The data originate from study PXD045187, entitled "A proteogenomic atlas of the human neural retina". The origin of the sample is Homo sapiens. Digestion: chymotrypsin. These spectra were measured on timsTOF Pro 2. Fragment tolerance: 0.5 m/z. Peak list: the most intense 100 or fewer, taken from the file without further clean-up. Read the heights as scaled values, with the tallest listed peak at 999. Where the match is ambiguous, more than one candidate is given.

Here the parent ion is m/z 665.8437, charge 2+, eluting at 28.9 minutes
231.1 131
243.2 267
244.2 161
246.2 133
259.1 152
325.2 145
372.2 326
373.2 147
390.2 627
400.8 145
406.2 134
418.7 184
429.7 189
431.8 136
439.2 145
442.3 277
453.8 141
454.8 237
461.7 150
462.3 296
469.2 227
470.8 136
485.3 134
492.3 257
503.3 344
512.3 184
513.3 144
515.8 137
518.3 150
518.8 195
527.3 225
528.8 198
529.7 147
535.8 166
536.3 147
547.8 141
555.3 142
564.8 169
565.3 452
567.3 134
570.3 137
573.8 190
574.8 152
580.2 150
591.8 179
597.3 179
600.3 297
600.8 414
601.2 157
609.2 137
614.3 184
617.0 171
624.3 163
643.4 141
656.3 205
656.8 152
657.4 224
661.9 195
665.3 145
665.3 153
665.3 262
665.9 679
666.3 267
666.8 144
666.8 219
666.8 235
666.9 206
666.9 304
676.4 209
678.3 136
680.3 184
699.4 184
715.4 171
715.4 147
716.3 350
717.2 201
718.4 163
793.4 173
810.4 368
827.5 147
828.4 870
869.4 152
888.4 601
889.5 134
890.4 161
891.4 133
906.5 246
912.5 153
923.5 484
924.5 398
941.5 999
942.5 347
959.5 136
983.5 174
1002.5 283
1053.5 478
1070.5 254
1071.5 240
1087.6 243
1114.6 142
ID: ENQNKTLIEEL (99%)
Share of listed intensity explained: 31% | Backbone bonds with an ion: 7 of 10 | Observed mass: 1329.673 Da
Peak assignments:
y3: 390.2
y4: 503.3
y8: 959.5
y9: 1087.6
b3: 372.2
b5: 614.3
b6: 715.4
b7: 828.4
b8: 941.5
b9: 1070.5
y2-H2O: 243.2
y4-H2O: 485.3
y6-H2O: 699.4
y7-H2O: 827.5
b4-NH3: 469.2
b5-NH3: 597.3
b7-H2O: 810.4
b8-H2O: 923.5
b9-NH3: 1053.5
parent-H2O++: 656.8
b8 isotope: 942.5